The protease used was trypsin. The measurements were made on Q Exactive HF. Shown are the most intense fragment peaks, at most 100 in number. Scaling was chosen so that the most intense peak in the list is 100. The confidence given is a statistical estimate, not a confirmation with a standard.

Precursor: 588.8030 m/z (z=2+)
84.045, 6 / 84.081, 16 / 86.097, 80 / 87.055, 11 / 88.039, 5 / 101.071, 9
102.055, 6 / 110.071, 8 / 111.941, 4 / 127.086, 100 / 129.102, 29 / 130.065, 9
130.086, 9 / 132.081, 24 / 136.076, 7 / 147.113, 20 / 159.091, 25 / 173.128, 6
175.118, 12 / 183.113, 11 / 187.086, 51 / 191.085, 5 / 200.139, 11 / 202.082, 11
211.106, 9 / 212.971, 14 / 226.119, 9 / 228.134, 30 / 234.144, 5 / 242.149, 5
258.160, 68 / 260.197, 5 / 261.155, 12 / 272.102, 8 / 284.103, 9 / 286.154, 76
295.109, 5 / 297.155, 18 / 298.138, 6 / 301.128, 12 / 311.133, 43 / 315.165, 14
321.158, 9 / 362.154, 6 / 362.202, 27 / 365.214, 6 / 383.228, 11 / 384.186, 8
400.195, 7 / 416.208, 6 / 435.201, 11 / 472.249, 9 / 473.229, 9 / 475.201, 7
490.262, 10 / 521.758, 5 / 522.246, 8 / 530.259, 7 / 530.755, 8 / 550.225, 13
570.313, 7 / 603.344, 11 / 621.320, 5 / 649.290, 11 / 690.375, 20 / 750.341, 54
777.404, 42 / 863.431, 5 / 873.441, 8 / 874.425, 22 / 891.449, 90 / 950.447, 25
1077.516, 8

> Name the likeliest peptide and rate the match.
VWNSSLQTNK
Confidence in the match: firm

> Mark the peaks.
| m/z | ion |
|---|---|
| 891.449 | y8 |
| 86.097 | imm L/I |
| 286.154 | b2 |
| 258.160 | a2 |
| 777.404 | y7 |
| 129.102 | y1-H2O |
| 362.202 | y3 |
| 159.091 | imm W |
| 874.425 | y8-NH3 |
| 147.113 | y1 |
| 690.375 | y6 |
| 84.081 | imm K-NH3 |
| 301.128 | internal WN |
| 261.155 | y2 |
| 202.082 | internal NS |
| 87.055 | imm N |
| 603.344 | y5 |
| 490.262 | y4 |
| 101.071 | imm Q |
| 472.249 | y4-H2O |
| 130.086 | y1-NH3 |
| 473.229 | y4-NH3 |
| 873.441 | y8-H2O |
| 530.755 | y9-NH3++ |
| 400.195 | b3 |
| 530.259 | y9-H2O++ |
| 84.045 | imm Q-NH3 |
| 242.149 | internal LQ |
Probably co-isolated: INSITVDNC(pam)K/2 at m/z 589.30, with b2 228.134, b3 315.165, y2 321.158, y3 435.201, y4 550.225, y6 750.341, y7 863.431